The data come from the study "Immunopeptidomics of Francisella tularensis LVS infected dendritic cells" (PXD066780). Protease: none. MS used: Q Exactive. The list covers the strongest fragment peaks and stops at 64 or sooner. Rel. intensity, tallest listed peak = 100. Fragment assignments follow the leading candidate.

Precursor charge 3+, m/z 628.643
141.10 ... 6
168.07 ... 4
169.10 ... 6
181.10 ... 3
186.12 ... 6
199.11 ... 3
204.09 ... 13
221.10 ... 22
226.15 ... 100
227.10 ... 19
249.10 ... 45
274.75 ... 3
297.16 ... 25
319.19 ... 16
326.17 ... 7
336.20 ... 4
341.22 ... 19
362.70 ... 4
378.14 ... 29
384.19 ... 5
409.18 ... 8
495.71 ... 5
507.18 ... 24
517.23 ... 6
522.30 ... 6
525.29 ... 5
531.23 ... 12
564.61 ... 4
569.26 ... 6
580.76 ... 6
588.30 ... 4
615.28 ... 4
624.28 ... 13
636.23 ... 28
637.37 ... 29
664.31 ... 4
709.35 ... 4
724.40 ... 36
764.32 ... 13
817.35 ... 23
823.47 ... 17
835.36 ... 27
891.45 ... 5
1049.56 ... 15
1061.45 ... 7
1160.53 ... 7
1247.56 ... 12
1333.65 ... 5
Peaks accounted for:
int AP-CO 141.10
int AP 169.10
int PE-CO 199.11
a2 221.10
y2-H2O 226.15
int PE 227.10
b2 249.10
int PAQ 297.16
y6^2 319.19
int PEV 326.17
y3 341.22
y7^2 362.70
b3 378.14
int SPAQ 384.19
b7-H2O^2 409.18
b4 507.18
int PAQPK 522.30
y10^2 525.29
b9^2 531.23
b10^2 580.76
b11-H2O^2 615.28
b11^2 624.28
b5 636.23
y6 637.37
y7 724.40
b6 764.32
b7-H2O 817.35
y8 823.47
b7 835.36
y10 1049.56
b9 1061.45
b10 1160.53
b11 1247.56
Best candidate: (-17.03)-QHEEEKAPEVSPAQPKP
Confidence: 99%
Share of listed intensity explained: 89%; Bonds covered: 10 of 16; Measured neutral mass: 1882.907 Da; Order not shown by the fragments: Q1-H2, P8-E9, P12-Q14, P15-P17